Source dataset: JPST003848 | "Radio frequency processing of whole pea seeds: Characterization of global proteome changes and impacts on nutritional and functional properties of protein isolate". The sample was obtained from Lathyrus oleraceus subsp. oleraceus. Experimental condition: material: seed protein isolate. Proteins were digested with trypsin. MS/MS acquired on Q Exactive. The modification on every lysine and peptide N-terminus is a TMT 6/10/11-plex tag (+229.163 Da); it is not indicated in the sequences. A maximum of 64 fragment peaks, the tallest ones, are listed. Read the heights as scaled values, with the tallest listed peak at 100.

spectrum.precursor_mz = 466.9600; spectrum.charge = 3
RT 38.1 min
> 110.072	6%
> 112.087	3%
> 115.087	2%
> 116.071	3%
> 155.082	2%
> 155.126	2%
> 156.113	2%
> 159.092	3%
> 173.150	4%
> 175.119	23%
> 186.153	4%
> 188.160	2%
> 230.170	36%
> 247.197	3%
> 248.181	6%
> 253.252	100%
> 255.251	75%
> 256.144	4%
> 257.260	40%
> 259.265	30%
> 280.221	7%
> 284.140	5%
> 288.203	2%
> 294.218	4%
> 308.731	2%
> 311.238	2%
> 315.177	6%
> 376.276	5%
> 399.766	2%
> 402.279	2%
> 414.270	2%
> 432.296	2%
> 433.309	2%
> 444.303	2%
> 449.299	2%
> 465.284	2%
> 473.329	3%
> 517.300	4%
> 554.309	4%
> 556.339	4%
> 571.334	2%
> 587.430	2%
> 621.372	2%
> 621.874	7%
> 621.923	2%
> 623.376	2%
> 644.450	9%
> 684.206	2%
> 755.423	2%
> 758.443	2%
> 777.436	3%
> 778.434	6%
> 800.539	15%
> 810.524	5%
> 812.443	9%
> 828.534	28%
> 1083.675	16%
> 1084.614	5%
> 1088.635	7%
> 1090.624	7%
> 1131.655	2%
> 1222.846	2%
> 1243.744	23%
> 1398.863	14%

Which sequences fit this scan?
#1 KGPSPWLR	very strong

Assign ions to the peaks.
230.170 whole tag; 828.534 b4; 175.119 y1; 800.539 a4; 1398.863 precursor; 812.443 y7; 644.450 b2; 810.524 b4-H2O; 294.218 b1++; 556.339 b6++; 554.309 y4-NH3; 112.087 immonium R-NH3; 159.092 immonium W; 571.334 y4; 755.423 y6; 587.430 b1; 288.203 y2

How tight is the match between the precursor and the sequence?
theoretical_mz=466.9589; error=+2.3 ppm.

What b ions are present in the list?
b1, b2, b4 and b6.

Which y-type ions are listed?
y1, y2, y4, y6 and y7.